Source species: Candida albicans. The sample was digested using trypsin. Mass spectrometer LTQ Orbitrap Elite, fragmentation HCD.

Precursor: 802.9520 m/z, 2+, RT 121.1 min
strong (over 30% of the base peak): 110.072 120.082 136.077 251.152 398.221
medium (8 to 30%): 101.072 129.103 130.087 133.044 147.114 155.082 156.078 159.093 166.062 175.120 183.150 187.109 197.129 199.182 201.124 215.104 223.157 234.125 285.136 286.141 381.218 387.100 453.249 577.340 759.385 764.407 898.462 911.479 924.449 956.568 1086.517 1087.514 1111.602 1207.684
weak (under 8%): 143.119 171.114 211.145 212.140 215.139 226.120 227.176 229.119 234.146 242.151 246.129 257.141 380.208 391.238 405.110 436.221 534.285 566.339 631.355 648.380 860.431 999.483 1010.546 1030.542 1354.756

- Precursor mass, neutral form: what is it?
  Applying (m/z − 1.00728) × 2 yields 1603.889 Da.

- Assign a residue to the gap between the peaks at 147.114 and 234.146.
  Measured gap 87.032 versus residue mass 87.032: a match to serine (S).

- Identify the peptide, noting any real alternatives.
    IHFPLVSYAPVFSK | 0.99

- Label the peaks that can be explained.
  110.07 (H immonium); 251.15 (b2); 120.08 (F immonium); 398.22 (b3); 136.08 (Y immonium); 577.34 (y5); 129.10 (y1-H2O); 1207.68 (y11); 147.11 (y1); 223.16 (a2); 187.11 (VS internal); 285.14 (HF internal); 381.22 (y3); 130.09 (y1-NH3); 183.15 (PL-CO internal); 197.13 (PV internal); 1010.55 (b9-H2O); 257.14 (HF-CO internal); 211.15 (PL internal); 1354.76 (y12); 648.38 (y6); 234.15 (y2); 380.21 (b3-H2O); 631.36 (y6-NH3)

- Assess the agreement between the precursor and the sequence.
  Using the theoretical m/z of 802.9454, one obtains an error of +8.2 ppm.

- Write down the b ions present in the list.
  b2 and b3.

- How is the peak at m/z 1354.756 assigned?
  Peak m/z 1354.756 -> y12: the last 12 residues (FPLVSYAPVFSK), charge 1+.

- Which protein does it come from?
  Tubulin alpha chain (TUB1, P87066), residues 266 to 279.